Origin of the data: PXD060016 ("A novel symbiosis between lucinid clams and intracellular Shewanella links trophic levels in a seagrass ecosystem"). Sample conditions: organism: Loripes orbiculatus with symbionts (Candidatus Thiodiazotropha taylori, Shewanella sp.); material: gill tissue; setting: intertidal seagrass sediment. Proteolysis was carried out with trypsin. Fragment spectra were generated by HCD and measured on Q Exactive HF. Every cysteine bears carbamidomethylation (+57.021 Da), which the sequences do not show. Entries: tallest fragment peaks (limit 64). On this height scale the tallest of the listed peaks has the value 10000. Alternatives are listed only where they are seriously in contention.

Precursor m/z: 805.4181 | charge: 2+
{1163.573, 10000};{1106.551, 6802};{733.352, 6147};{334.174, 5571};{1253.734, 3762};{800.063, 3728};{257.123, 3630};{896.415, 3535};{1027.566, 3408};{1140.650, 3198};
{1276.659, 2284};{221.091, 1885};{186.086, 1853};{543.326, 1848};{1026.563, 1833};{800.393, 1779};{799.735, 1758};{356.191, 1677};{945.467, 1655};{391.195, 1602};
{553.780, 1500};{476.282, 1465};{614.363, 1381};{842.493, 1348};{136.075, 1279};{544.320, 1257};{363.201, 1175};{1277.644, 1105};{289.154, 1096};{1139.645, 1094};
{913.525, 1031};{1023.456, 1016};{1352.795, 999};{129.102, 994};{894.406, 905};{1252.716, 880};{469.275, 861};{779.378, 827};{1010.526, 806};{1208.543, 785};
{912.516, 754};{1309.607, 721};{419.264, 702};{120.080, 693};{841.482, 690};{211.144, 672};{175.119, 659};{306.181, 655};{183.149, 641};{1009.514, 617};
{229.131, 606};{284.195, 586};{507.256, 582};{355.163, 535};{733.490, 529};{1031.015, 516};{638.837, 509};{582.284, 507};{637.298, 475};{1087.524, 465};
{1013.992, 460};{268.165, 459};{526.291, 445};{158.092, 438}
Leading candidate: YGIIGPIYPEQMTK, 99%
Modified residues: none
Elemental formula: C75H116N16O21S
Calculated mass: 1608.8222 Da
Explained intensity: 44%
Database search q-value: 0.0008
Measured neutral mass: 1608.822 Da
Order taken from the database: Y1-G2, P6-I7, P9-E10, Q11-K14
Peak labels:
y1-H2O: 129.102
imm(Y): 136.075
int. PI-CO: 183.149
int. PI: 211.144
b2: 221.091
int. IGP: 268.165
int. GII: 284.195
a3: 306.181
b3: 334.174
int. PEQ: 355.163
y4: 507.256
y9 2+: 553.780
y10 2+: 582.284
y11 2+: 638.837
y6: 733.352
y7: 896.415
y9: 1106.551
y10: 1163.573
y11: 1276.659
Further peaks fit a co-eluting peptide: NAAVLLNANLAPIGTR/2 at m/z 804.47, with y1 175.119, b2 186.086, b3 257.123, b4 356.191, b5 469.275, y5 543.326, y6 614.363, y8 841.482, y10 1026.563, y11 1139.645